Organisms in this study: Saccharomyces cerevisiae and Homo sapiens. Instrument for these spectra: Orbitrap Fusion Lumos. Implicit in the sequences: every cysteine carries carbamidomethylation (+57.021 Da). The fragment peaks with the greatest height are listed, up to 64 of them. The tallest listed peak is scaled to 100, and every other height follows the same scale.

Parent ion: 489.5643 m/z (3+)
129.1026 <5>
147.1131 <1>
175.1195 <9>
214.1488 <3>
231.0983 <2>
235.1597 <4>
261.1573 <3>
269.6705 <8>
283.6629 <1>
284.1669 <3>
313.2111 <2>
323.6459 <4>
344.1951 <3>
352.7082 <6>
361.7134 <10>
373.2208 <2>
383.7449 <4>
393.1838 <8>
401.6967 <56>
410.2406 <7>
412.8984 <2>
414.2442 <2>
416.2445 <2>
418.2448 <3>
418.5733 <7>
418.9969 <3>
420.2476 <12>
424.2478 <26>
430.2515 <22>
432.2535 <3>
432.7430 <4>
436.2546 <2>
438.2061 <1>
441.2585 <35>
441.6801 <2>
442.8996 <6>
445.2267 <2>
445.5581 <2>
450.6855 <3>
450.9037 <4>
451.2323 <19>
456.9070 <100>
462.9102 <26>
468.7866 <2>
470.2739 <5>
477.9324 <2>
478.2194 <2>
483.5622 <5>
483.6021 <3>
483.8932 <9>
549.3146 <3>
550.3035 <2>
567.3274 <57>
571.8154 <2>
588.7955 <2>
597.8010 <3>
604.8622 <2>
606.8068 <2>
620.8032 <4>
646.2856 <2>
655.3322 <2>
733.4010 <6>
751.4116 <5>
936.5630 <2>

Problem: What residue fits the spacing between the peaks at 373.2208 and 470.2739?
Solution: Difference 97.0531, in line with proline (P) (residue mass 97.0528).

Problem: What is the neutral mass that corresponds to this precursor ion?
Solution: 1465.671 Da [(m/z − 1.00728) × 3].

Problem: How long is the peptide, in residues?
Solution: 11 residues in total.

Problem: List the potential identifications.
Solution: RRRS(ph)PS(ph)PPPTR
Confidence: 0.99

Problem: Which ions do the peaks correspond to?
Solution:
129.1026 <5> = unknown
147.1131 <1> = unknown
175.1195 <9> = y1
214.1488 <3> = unknown
231.0983 <2> = unknown
235.1597 <4> = b3^2
261.1573 <3> = unknown
269.6705 <8> = b4-H3PO4^2
283.6629 <1> = unknown
284.1669 <3> = y5^2
313.2111 <2> = b2
323.6459 <4> = unknown
344.1951 <3> = unknown
352.7082 <6> = unknown
361.7134 <10> = unknown
373.2208 <2> = y3
383.7449 <4> = unknown
393.1838 <8> = unknown
401.6967 <56> = b6-H3PO4^2
410.2406 <7> = unknown
412.8984 <2> = unknown
414.2442 <2> = unknown
416.2445 <2> = unknown
418.2448 <3> = unknown
418.5733 <7> = unknown
418.9969 <3> = unknown
420.2476 <12> = unknown
424.2478 <26> = unknown
430.2515 <22> = unknown
432.2535 <3> = unknown
432.7430 <4> = unknown
436.2546 <2> = unknown
438.2061 <1> = unknown
441.2585 <35> = unknown
441.6801 <2> = b6-H2O^2
442.8996 <6> = unknown
445.2267 <2> = unknown
445.5581 <2> = unknown
450.6855 <3> = b6^2
450.9037 <4> = unknown
451.2323 <19> = unknown
456.9070 <100> = parent-H3PO4^3
462.9102 <26> = unknown
468.7866 <2> = unknown
470.2739 <5> = y4
477.9324 <2> = unknown
478.2194 <2> = unknown
483.5622 <5> = parent-H2O^3
483.6021 <3> = unknown
483.8932 <9> = parent-NH3^3
549.3146 <3> = y5-H2O
550.3035 <2> = y5-NH3
567.3274 <57> = y5
571.8154 <2> = unknown
588.7955 <2> = unknown
597.8010 <3> = b10-H3PO4^2
604.8622 <2> = unknown
606.8068 <2> = y10-H3PO4^2
620.8032 <4> = unknown
646.2856 <2> = unknown
655.3322 <2> = unknown
733.4010 <6> = y7-H3PO4
751.4116 <5> = unknown
936.5630 <2> = unknown

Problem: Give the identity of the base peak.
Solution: The ion parent-H3PO4^3 gives the peak at m/z 456.9070; it corresponds to the whole peptide after loss of phosphoric acid.